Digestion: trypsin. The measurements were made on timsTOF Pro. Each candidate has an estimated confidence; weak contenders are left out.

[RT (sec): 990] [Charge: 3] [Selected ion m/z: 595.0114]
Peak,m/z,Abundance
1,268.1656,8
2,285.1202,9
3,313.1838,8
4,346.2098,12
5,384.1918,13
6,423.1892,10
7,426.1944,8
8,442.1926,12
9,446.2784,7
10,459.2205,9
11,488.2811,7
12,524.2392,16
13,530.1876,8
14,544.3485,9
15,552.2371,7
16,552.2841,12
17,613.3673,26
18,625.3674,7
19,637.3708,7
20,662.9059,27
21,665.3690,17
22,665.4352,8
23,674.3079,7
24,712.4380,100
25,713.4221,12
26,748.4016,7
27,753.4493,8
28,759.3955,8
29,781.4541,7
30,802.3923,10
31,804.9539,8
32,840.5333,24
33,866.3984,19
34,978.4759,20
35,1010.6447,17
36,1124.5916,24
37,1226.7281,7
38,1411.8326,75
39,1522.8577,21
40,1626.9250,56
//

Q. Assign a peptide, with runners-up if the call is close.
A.
  GVSQSVTNGLKPAVVGAAK [confident]

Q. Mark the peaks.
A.
mz,ion
268.1656,internal-PAV
346.2098,y4
442.1926,b5-17
459.2205,b5
544.3485,y6
613.3673,y13^2
662.9059,y14^2
712.4380,y8
804.9539,y17-18^2
840.5333,y9
1010.6447,y11
1411.8326,y15
1522.8577,y16-17
1626.9250,y17

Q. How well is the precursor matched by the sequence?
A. The error is +7.0 ppm, given a calculated m/z of 595.0073.

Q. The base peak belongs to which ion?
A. m/z 712.4380 corresponds to y8, i.e. the last 8 residues (PAVVGAAK), charge 1+.

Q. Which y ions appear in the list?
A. y4, y6, y8, y9, y11, y13, y14, y15 and y17.